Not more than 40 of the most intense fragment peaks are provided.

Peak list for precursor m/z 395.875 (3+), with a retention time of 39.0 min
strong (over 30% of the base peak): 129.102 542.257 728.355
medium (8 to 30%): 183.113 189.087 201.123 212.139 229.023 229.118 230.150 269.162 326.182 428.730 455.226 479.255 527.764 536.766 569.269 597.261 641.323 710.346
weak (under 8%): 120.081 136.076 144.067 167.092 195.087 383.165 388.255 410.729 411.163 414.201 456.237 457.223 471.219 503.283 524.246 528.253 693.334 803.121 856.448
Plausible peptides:
* LDTKSVSEGHL	0.99
Formula: C50H84N14O19
Calculated monoisotopic mass: 1184.6037 Da
Intensity explained: 58%
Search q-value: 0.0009
Protein match: Glial fibrillary acidic protein (GFAP, P14136)
Order taken from the database: none
Ion assignments: [(269.162, "y2"), (326.182, "y3"), (455.226, "y4"), (542.257, "y5"), (641.323, "y6"), (728.355, "y7"), (856.448, "y8"), (428.730, "y8^2+"), (479.255, "y9^2+"), (536.766, "y10^2+"), (229.118, "b2"), (527.764, "b10^2+"), (524.246, "y5-H2O"), (710.346, "y7-H2O"), (528.253, "y10-NH3^2+"), (201.123, "a2"), (167.092, "internal GH-CO"), (195.087, "internal GH"), (212.139, "internal TK-H2O"), (230.150, "internal TK"), (411.163, "internal SEGH")]

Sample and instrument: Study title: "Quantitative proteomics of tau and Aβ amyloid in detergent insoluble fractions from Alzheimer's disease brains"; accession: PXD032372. Sample organism: Homo sapiens. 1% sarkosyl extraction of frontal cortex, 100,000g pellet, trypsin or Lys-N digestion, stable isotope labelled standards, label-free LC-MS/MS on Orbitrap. The sample: material: frontal cortex; clinical group: Alzheimer's disease. The protease used was Lys-N. Spectra from Orbitrap Eclipse, fragmentation method HCD.